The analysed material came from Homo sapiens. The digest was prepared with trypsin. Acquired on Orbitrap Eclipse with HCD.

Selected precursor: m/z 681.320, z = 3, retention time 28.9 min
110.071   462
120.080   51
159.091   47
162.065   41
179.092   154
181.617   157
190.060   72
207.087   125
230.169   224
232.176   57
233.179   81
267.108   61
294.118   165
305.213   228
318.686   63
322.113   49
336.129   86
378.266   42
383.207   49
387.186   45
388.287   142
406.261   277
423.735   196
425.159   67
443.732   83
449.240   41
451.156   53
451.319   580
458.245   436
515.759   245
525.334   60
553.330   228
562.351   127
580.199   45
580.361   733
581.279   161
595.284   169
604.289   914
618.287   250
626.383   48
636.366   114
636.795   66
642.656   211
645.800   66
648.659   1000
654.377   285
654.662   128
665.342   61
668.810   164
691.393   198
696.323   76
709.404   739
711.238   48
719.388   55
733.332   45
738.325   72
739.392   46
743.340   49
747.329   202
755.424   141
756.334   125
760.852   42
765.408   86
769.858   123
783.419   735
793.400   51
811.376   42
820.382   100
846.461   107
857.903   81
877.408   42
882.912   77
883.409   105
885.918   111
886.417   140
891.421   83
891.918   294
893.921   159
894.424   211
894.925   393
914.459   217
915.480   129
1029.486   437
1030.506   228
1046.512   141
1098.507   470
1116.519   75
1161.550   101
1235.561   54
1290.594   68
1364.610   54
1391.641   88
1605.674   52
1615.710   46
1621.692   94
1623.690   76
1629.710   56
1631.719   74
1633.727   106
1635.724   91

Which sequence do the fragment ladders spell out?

The precursor sits at m/z 681.320 with charge 3+, so the neutral mass is 2040.938 Da.

y series read C-terminus first; origin at water plus a proton (19.018):
y1 451.319: +432.301 = K(+304.21)
y2 580.361: +129.042 = E
y3 709.404: +129.043 = E
y4 846.461: +137.057 = H
From the final y ion to the whole peptide (MH+): 1195.48 = a gap that this step does not resolve

b series, read from the N-terminus, beginning at a proton (1.007):
b1 406.261: +405.254 = T with the terminal +304.21
b2 553.330: +147.069 = F
b3 654.377: +101.047 = T
b4 783.419: +129.042 = E
b5 914.459: +131.040 = M
b6 1029.486: +115.027 = D

From b 1029.486, y 846.461 and the neutral mass: 167.01 = S(+79.97)

Match = (tmtpro)-TFTEMDS(ph)HEEK(tmtpro), mass (calc.) = 2040.936 Da.

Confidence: confident
Annotated peaks:
- 110.071: imm H
- 120.080: imm F
- 267.108: int HE
- 305.213: intact tag
- 378.266: a1
- 406.261: b1
- 423.735: y4^2
- 451.319: y1
- 458.245: y5-H3PO4^2
- 515.759: y6-H3PO4^2
- 525.334: a2
- 553.330: b2
- 562.351: y2-H2O
- 580.361: y2
- 581.279: y7-H3PO4^2
- 618.287: b8-H3PO4^2
- 626.383: a3
- 636.366: b3-H2O
- 645.800: y8-H3PO4^2
- 648.659: parent-H3PO4^3
- 654.377: b3
- 691.393: y3-H2O
- 696.323: y9-H3PO4^2
- 709.404: y3
- 747.329: b10-H3PO4^2
- 755.424: a4
- 765.408: b4-H2O
- 769.858: y10-H3PO4^2
- 783.419: b4
- 846.461: y4
- 914.459: b5
- 915.480: y5-H3PO4
- 1029.486: b6
- 1030.506: y6-H3PO4
- 1098.507: b7-H3PO4
- 1161.550: y7-H3PO4
- 1235.561: b8-H3PO4
- 1290.594: y8-H3PO4
- 1364.610: b9-H3PO4
- 1391.641: y9-H3PO4